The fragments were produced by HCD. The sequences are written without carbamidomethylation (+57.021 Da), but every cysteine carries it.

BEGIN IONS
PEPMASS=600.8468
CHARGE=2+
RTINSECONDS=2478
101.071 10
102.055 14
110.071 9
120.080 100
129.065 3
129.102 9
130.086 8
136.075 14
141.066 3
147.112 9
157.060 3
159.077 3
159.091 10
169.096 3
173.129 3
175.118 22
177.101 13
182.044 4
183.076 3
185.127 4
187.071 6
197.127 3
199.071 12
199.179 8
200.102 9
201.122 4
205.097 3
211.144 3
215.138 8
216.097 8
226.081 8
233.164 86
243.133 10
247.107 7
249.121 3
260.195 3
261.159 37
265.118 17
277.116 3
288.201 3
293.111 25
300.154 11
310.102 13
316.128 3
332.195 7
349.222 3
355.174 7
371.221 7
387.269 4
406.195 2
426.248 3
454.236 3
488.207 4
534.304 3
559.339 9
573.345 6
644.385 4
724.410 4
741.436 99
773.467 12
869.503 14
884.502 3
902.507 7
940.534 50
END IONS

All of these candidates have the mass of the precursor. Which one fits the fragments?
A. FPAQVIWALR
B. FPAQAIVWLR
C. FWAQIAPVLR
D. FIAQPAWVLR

(D)

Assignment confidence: 0.99
Peak labels:
| m/z | ion |
|---|---|
| 175.118 | y1 |
| 288.201 | y2 |
| 387.269 | y3 |
| 573.345 | y4 |
| 644.385 | y5 |
| 741.436 | y6 |
| 371.221 | y6^2 |
| 869.503 | y7 |
| 940.534 | y8 |
| 261.159 | b2 |
| 332.195 | b3 |
| 724.410 | y6-17 |
| 233.164 | a2 |
| 169.096 | PA internal |
| 185.127 | IA internal |
| 200.102 | AQ internal |
| 355.174 | PAW internal |
| 101.071 | imm(Q) |
| 120.080 | imm(F) |
| 159.091 | imm(W) |